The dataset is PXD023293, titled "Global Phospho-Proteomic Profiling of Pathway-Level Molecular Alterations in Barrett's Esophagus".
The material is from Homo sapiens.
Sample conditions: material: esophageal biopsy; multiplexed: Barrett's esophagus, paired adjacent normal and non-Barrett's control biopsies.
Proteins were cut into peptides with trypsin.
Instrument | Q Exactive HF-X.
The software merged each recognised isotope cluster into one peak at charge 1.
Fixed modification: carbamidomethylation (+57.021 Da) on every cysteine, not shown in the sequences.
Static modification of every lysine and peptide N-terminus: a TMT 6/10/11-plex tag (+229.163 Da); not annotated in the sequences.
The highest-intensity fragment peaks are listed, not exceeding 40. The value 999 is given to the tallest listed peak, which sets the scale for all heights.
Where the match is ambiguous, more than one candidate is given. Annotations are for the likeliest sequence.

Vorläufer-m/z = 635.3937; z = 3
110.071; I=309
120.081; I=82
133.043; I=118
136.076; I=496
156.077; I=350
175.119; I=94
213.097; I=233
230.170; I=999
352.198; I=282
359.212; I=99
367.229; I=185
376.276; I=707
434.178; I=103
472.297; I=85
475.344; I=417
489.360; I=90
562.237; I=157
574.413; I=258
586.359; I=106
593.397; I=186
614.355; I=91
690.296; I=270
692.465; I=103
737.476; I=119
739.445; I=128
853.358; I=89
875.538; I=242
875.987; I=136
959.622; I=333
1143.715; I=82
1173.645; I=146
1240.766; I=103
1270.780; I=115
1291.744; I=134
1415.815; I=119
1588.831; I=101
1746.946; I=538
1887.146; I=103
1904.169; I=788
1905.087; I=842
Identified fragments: 376.276 = y1 +K | 489.360 = y2 +L | 359.212 = b1 +E | 472.297 = b2 +I | 1415.815 = b8 | 1904.169 = prec | 230.170 = intact tag
ID: EITKLNEELK
Probability: 0.90
Modified residues: only the fixed ones
Monoisotopic mass: 1903.1599 Da
Error: -0.3 ppm
Bonds covered: 4 of 9
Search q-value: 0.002
Measured neutral mass: 1903.159 Da
Stretches of unproven order: T3-E8